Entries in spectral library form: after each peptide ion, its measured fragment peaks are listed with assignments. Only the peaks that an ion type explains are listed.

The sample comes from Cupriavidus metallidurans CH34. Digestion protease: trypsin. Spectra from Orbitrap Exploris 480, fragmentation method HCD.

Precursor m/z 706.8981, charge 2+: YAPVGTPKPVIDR
169.134: 589 <internal PV-CO>,
175.119: 434 <y1>,
197.129: 214 <internal PV>,
201.123: 100 <internal ID-CO>,
207.112: 206 <a2>,
226.155: 132 <internal PK>,
229.118: 401 <internal ID>,
235.108: 111 <b2>,
254.149: 129 <internal PVG>,
355.197: 191 <internal PVGT>,
482.786: 105 <y9-H2O²⁺>,
541.320: 119 <y10²⁺>,
580.839: 282 <y11-H2O²⁺>,
589.848: 879 <y11²⁺>,
599.349: 276 <y5>,
625.369: 193 <y12²⁺>,
824.499: 1000 <y7>,
925.545: 138 <y8>,
982.562: 606 <y9>,
1081.634: 184 <y10>,
1178.687: 269 <y11>
Confidence in the match: 0.99

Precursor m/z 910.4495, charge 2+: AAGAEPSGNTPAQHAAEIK
200.103: 659 <b3>,
201.086: 154 <internal AE>,
227.101: 112 <internal EP>,
243.145: 349 <a4>,
258.108: 200 <internal GAE>,
260.196: 223 <y2>,
271.140: 416 <b4>,
329.145: 264 <internal AGAE>,
355.161: 148 <internal GAEP>,
356.156: 166 <internal PSGN>,
372.186: 146 <a5>,
400.182: 188 <b5>,
457.203: 113 <internal PSGNT>,
460.276: 147 <y4>,
531.314: 155 <y5>,
668.372: 260 <y6>,
701.856: 98 <y14-H2O²⁺>,
702.354: 175 <y14-NH3²⁺>,
710.862: 490 <y14²⁺>,
964.520: 812 <y9>,
1065.568: 206 <y10>,
1179.608: 95 <y11>,
1236.632: 182 <y12>,
1323.661: 167 <y13>,
1402.710: 120 <y14-H2O>,
1403.695: 171 <y14-NH3>,
1420.719: 1000 <y14>
Confidence in the match: 0.99

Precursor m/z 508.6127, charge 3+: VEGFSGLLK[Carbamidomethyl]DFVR
175.119: 537 <y1>,
201.123: 1000 <a2>,
229.118: 346 <b2>,
362.171: 479 <internal DFV>,
421.254: 373 <y3>,
502.797: 167 <y8²⁺>,
536.286: 303 <y4>,
546.312: 308 <y9²⁺>,
721.399: 471 <y5>,
834.483: 675 <y6>,
947.567: 208 <y7>,
1004.586: 384 <y8>,
1091.616: 391 <y9>
Confidence in the match: 0.90

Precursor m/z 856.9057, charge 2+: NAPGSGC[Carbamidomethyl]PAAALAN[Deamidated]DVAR
155.082: 106 <internal PG>,
158.092: 172 <a2>,
175.119: 172 <y1>,
242.114: 166 <internal PGS>,
345.224: 156 <y3>,
459.163: 202 <internal PGSGC[Carbamidomethyl]>,
460.250: 395 <y4>,
575.274: 186 <y5>,
646.310: 189 <y6>,
759.397: 182 <y7>,
764.375: 308 <y16²⁺>,
812.423: 125 <y8-H2O>,
830.432: 258 <y8>,
901.468: 155 <y9>,
972.515: 93 <y10>,
1069.566: 1000 <y11>,
1286.596: 132 <y13>,
1527.703: 106 <y16>
Confidence in the match: 0.99